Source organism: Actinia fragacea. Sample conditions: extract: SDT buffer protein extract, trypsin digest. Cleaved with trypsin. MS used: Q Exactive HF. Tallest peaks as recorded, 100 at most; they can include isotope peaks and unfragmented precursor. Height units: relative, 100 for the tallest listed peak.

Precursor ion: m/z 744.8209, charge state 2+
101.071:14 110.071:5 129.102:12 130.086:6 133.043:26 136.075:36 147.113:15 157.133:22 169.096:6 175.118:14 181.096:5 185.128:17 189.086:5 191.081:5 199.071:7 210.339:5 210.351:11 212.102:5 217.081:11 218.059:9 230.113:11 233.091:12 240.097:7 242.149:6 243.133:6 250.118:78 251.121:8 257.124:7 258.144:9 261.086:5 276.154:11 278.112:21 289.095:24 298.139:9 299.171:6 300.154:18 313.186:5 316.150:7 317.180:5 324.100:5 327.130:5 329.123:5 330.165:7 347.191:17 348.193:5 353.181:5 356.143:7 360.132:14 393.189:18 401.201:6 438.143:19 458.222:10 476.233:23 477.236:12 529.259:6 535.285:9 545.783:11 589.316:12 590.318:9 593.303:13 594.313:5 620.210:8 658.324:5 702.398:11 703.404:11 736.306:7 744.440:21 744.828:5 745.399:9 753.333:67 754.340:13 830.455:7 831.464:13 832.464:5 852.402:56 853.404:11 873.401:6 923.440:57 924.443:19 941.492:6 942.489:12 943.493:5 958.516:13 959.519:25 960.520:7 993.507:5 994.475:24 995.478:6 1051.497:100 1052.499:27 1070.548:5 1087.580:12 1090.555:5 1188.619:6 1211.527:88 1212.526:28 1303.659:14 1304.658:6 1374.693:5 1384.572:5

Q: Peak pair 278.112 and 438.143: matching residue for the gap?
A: A gap of 160.031 fits cysteine (C) with carbamidomethylation, residue mass 160.031.

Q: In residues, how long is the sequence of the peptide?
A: Length: 13 residues.

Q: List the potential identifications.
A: NYC[Carbamidomethyl]GAAVC[Carbamidomethyl]TVSMR
Match confidence: very strong

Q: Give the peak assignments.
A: 1051.497 (y10) | 1211.527 (y11) | 250.118 (a2) | 753.333 (y6) | 923.440 (y8) | 852.402 (y7) | 136.075 (immonium Y) | 1212.526 (y11 M+1) | 1052.499 (y10 M+1) | 133.043 (immonium C(cam)) | 994.475 (y9) | 289.095 (internal C[Carbamidomethyl]GA) | 278.112 (b2) | 438.143 (b3) | 924.443 (y8 M+1) | 393.189 (y3) | 360.132 (internal C[Carbamidomethyl]GAA) | 175.118 (y1) | 593.303 (y5) | 754.340 (y6 M+1) | 853.404 (y7 M+1) | 218.059 (internal C[Carbamidomethyl]G) | 251.121 (a2 M+1) | 620.210 (b6-NH3) | 736.306 (b7) | 299.171 (internal GAAV) | 995.478 (y9 M+1) | 242.149 (internal AAV) | 261.086 (b2-NH3) | 324.100 (internal YC[Carbamidomethyl])
Likely co-fragmented peptide: LADTQQQLIEAEK (2+, m/z 743.89): 147.113 (y1) | 185.128 (b2) | 276.154 (y2) | 300.154 (b3) | 347.191 (y3) | 401.201 (b4) | 476.233 (y4) | 529.259 (b5) | 589.316 (y5) | 702.398 (y6) | 830.455 (y7) | 958.516 (y8)